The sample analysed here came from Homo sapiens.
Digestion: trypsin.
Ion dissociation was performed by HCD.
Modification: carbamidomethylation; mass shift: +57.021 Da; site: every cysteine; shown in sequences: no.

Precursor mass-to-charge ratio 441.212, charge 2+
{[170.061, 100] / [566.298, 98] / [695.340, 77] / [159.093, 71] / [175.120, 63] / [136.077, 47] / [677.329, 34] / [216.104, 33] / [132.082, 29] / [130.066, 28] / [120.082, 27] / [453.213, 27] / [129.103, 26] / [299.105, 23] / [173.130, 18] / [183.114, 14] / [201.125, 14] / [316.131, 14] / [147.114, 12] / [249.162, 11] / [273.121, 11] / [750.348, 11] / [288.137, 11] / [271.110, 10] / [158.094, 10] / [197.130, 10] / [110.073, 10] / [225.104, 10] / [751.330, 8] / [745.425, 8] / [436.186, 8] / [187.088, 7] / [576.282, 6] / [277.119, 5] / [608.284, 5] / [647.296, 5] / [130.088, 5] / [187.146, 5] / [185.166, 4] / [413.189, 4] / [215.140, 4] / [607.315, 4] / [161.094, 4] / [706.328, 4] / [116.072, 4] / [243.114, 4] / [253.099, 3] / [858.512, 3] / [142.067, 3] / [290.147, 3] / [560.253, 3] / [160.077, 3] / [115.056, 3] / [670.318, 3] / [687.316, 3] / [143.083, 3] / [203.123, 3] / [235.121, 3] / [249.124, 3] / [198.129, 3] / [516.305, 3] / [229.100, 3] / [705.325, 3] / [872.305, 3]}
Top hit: WELYDR
ID confidence: firm, 99%
Formula: C41H56N10O12 | Monoisotopic mass: 880.4079 Da | Matched intensity: 47% | Measured neutral mass: 880.409 Da | Residues the ladder does not order: none
Peaks accounted for: [(136.077, "immonium Y"), (158.094, "y1-NH3"), (159.093, "immonium W"), (175.120, "y1"), (273.121, "y2-NH3"), (288.137, "a2"), (290.147, "y2"), (316.131, "b2"), (436.186, "y3-NH3"), (453.213, "y3"), (566.298, "y4"), (677.329, "y5-H2O"), (695.340, "y5")]